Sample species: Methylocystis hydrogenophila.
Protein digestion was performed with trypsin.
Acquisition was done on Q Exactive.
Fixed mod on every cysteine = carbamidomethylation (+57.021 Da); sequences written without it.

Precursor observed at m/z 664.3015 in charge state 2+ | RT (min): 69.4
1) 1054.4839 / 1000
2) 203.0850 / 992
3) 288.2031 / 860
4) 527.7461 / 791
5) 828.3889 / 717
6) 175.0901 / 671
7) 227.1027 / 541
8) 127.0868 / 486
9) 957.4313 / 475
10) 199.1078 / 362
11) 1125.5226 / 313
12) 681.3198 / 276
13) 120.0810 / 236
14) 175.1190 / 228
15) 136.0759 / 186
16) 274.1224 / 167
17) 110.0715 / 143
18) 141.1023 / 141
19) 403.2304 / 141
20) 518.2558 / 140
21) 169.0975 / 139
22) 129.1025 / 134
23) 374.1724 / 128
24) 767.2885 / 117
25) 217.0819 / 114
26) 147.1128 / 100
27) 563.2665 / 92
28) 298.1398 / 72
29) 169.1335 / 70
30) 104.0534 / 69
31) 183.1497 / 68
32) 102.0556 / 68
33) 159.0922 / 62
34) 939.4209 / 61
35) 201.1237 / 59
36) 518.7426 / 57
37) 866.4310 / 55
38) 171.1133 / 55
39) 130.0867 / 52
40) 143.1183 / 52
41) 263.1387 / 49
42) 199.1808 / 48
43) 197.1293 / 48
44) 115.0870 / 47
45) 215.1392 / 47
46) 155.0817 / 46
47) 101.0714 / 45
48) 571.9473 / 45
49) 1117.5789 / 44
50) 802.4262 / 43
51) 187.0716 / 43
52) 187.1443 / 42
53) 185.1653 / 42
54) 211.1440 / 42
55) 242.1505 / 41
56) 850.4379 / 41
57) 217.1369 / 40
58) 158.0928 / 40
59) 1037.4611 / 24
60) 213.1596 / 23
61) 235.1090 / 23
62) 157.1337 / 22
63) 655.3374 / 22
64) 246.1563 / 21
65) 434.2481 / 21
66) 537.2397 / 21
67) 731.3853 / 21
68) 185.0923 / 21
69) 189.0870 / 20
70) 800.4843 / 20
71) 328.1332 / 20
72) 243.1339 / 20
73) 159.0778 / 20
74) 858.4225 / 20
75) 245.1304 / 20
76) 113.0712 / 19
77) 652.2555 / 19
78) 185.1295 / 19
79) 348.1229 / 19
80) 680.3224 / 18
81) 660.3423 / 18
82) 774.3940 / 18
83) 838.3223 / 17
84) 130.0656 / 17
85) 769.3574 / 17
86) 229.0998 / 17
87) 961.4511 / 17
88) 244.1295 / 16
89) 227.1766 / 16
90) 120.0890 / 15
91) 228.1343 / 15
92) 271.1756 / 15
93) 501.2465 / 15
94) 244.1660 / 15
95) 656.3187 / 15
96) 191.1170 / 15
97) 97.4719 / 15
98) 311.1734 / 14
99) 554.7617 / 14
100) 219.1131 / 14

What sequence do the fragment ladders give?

With a charge of 2+, the precursor at m/z 664.3015 amounts to 1326.588 Da as a neutral molecule.

y series read C-terminus first; origin at water plus a proton (19.018):
y1 175.1190: +156.1012 = R
y2 288.2031: +113.0841 = L/I
y3 403.2304: +115.0273 = D
y4 518.2558: +115.0254 = D
y5 681.3198: +163.0640 = Y
y6 828.3889: +147.0691 = F
y7 957.4313: +129.0424 = E
y8 1054.4839: +97.0526 = P
y9 1125.5226: +71.0387 = A
From the final y ion to the full peptide (MH+): 202.07 = a gap, perhaps A + M, or D + S

b series, reading in from the N-terminus, initial value a proton (1.007):
b2 203.0850: +202.0777 = a gap, perhaps A + M, or D + S, or T + T
b3 274.1224: +71.0374 = A

Sequence with mass gaps: [202.0777]APEFYDDLR. L = Leu or Ile.

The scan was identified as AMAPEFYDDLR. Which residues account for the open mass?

202.0777 = AM (calculated 202.078)
The whole peptide comes to 1326.591 Da, against 1326.588 measured.

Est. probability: 99%
Ion assignments:
1054.48,y8
203.09,b2
288.20,y2
527.75,y8^2+
828.39,y6
175.09,a2
227.10,internal PE
957.43,y7
199.11,internal PE-CO
1125.52,y9
681.32,y5
120.08,F immonium
175.12,y1
136.08,Y immonium
274.12,b3
141.10,internal AP-CO
403.23,y3
518.26,y4
169.10,internal AP
374.17,internal PEF
767.29,internal PEFYDD
563.27,y9^2+
298.14,internal APE
104.05,M immonium
102.06,E immonium
939.42,y7-H2O
518.74,y8-H2O^2+
158.09,y1-NH3
1037.46,y8-NH3
271.18,y2-NH3